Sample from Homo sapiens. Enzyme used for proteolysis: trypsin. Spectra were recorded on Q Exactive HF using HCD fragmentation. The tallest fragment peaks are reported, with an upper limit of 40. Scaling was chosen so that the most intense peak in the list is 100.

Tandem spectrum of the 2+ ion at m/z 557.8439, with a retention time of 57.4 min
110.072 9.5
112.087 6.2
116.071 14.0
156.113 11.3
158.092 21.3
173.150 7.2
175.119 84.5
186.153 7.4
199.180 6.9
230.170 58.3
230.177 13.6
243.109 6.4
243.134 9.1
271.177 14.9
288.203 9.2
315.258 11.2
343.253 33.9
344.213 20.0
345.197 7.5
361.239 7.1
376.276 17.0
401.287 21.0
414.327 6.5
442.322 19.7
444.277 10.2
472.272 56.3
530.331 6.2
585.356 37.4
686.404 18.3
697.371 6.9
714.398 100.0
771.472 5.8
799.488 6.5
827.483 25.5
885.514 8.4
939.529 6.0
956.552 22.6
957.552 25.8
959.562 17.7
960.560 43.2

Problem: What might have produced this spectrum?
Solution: {"[+229.1629]-NQLELLR": "almost certain"}

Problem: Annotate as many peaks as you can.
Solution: immonium R-NH3 = 112.087 | y1-NH3+ = 158.092 | y1+ = 175.119 | intact tag = 230.170 | internal-LE = 243.134 | y2-NH3+ = 271.177 | y2+ = 288.203 | b1+ = 344.213 | y3+ = 401.287 | a2+ = 444.277 | b2+ = 472.272 | y4+ = 530.331 | b3+ = 585.356 | a4+ = 686.404 | b4-NH3+ = 697.371 | b4+ = 714.398 | y6+ = 771.472 | a5+ = 799.488 | b5+ = 827.483

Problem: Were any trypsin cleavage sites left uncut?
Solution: There are none.